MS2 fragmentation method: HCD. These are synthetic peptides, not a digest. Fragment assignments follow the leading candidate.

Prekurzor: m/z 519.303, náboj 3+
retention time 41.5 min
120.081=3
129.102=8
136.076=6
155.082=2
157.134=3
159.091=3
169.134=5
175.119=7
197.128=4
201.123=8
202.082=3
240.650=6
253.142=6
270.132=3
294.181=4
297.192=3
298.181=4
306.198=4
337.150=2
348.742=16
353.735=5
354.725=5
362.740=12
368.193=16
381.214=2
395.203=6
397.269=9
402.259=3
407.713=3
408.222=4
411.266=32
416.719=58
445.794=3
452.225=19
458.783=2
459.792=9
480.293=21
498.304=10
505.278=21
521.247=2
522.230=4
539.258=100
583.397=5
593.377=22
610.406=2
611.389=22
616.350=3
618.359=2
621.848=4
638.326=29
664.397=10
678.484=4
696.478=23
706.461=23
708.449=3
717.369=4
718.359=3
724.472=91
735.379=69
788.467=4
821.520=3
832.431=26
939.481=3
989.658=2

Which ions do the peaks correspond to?
175.119 is y1 +R | 395.203 is y3 +GY | 452.225 is y4 +G | 539.258 is y5 +S | 270.132 is y5++ | 638.326 is y6 +V | 735.379 is y7 +P | 368.193 is y7++ | 832.431 is y8 +P | 416.719 is y8++ | 664.397 is y12++ | 498.304 is b4 | 611.389 is b5 +L | 306.198 is b5++ | 724.472 is b6 +L | 362.740 is b6++ | 821.520 is b7 +P | 411.266 is b7++ | 459.792 is b8++ +P | 521.247 is y5-H2O | 522.230 is y5-NH3 | 717.369 is y7-H2O | 718.359 is y7-NH3 | 407.713 is y8-H2O++ | 480.293 is b4-H2O | 240.650 is b4-H2O++ | 593.377 is b5-H2O | 297.192 is b5-H2O++ | 706.461 is b6-H2O | 353.735 is b6-H2O++ | 402.259 is b7-H2O++ | 201.123 is a2 | 583.397 is a5 | 696.478 is a6 | 169.134 is internal PV-CO | 197.128 is internal PV | 202.082 is internal SGG | 294.181 is internal PPV | 381.214 is internal PPVS | 136.076 is imm. Y

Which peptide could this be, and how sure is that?
* EVLRLLPPVSGGYR (0.99)

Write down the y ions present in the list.
y1, y3, y4, y5, y6, y7, y8 and y12.

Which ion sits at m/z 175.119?
For m/z 175.119, the assignment is y1: the last residue (R), charge 1+.

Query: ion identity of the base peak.
Peak at m/z 539.258, assigned y5: the last 5 residues (SGGYR), charge 1+.

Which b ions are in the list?
b4, b5, b6, b7 and b8.